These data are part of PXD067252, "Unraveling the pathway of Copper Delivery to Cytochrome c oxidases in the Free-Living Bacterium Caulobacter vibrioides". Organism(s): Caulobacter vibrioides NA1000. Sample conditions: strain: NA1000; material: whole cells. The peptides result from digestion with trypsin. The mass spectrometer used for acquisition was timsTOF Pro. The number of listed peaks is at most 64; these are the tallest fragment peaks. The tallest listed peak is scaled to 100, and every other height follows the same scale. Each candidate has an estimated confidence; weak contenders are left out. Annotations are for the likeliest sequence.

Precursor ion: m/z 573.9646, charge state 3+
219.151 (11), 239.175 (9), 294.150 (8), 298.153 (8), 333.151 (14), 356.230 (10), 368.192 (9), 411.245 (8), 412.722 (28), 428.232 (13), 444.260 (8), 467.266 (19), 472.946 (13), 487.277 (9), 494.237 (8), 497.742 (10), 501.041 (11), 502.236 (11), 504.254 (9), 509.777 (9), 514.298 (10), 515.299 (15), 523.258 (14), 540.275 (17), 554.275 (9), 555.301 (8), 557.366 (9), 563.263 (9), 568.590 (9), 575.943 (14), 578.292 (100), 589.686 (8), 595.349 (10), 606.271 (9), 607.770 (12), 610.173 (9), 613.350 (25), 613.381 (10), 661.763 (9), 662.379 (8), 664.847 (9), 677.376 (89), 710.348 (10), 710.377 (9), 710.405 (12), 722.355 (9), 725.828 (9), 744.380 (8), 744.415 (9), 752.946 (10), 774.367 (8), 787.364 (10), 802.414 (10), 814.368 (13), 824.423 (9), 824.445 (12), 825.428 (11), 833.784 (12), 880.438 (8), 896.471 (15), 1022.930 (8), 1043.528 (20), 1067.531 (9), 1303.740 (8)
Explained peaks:
* 294.150 = y2 +M(+15.99)K
* 578.292 = y5 +GQV
* 677.376 = y6 +V
* 824.423 = y7 +F
* 412.722 = y7++
* 1067.531 = y9 +GW
* 540.275 = b5
* 710.377 = b7 +LG
* 896.471 = b8 +W
* 1043.528 = b9 +F
* 504.254 = y4-NH3
* 514.298 = y5-CH4SO
* 523.258 = b5-NH3
Best candidate: DKPQALGWFVGQVM(+15.99)K, 99%
Calculated monoisotopic mass: 1718.8814 Da
Precursor mass error: -5.5 ppm
Intensity explained: 39%
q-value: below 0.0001
Source protein: Aspartyl/glutamyl-tRNA(Asn/Gln) amidotransferase subunit B (gatB, Q9A5L1)
Position in protein: 462-476
Neutral mass: 1718.872 Da
Residues whose order the peaks leave open: D1-A5, G11-V13, M14-K15